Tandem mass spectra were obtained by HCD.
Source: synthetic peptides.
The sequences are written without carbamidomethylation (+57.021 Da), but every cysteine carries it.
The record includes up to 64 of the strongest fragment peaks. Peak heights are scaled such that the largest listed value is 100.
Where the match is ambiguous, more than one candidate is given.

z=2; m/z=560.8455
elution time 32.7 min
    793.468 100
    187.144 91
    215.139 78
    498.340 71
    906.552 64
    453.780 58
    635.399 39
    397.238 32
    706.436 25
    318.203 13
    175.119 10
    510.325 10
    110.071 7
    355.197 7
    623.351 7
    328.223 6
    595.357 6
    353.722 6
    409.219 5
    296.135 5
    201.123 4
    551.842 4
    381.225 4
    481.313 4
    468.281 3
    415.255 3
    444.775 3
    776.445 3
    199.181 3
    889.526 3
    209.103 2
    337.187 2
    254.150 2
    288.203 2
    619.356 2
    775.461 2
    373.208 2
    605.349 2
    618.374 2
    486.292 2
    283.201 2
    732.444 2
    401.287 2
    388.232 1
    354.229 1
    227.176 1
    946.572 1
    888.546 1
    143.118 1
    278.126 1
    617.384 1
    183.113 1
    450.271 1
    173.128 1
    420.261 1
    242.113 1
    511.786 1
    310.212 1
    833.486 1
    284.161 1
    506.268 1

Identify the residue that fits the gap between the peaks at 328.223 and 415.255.
Gap 87.032: serine (S), residue mass 87.032.

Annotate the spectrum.
175.119 = y1 | 288.203 = y2 | 401.287 = y3 | 498.340 = y4 | 635.399 = y5 | 318.203 = y5++ | 706.436 = y6 | 353.722 = y6++ | 793.468 = y7 | 397.238 = y7++ | 906.552 = y8 | 453.780 = y8++ | 510.325 = y9++ | 215.139 = b2 | 328.223 = b3 | 415.255 = b4 | 486.292 = b5 | 623.351 = b6 | 833.486 = b8 | 946.572 = b9 | 481.313 = y4-NH3 | 618.374 = y5-NH3 | 775.461 = y7-H2O | 776.445 = y7-NH3 | 388.232 = y7-H2O++ | 888.546 = y8-H2O | 889.526 = y8-NH3 | 444.775 = y8-H2O++ | 310.212 = b3-H2O | 468.281 = b5-H2O | 187.144 = a2 | 595.357 = a6 | 551.842 = p-H2O++ | 173.128 = IS-CO internal | 183.113 = IS-H2O internal | 199.181 = LI-CO internal | 201.123 = IS internal | 209.103 = AH internal | 227.176 = LI internal | 278.126 = SAH-H2O internal | 296.135 = SAH internal | 409.219 = ISAH internal | 110.071 = imm. H

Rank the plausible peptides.
TLISAHPIIR - 99%

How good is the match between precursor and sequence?
m/z calculated: 560.8455. Resulting error: 0.0 ppm.

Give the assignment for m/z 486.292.
m/z 486.292: b5, the first 5 residues (TLISA), charge 1+.